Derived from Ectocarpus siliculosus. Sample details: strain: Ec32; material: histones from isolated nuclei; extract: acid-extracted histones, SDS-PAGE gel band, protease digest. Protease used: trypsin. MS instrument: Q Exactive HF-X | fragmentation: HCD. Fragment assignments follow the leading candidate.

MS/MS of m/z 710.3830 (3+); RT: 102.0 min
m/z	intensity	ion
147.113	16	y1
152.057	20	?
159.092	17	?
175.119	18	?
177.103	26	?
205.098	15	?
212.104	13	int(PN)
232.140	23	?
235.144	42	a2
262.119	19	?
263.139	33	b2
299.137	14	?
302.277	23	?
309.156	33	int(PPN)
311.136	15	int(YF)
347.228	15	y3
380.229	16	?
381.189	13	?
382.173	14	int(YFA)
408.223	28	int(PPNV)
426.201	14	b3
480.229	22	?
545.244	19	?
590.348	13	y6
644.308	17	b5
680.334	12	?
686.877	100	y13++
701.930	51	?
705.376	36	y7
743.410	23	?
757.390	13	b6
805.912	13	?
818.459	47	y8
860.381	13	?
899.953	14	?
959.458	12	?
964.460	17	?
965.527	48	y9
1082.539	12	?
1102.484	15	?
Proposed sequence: VYYFAIPPNVFLDTAASIK (high, 99%)
Modifications: none
Monoisotopic mass: 2128.1245 Da
Precursor error: +1.3 ppm
Matched intensity: 54%
Cleavages seen: 10 of 18
From protein: Glucose-6-phosphate 1-dehydrogenase (G6PDH, D7FLD0)
Organism: Ectocarpus siliculosus
Neutral mass: 2128.127 Da
Order not shown by the fragments: V1-Y2, F4-A5, P7-V10, T14-A16, S17-I18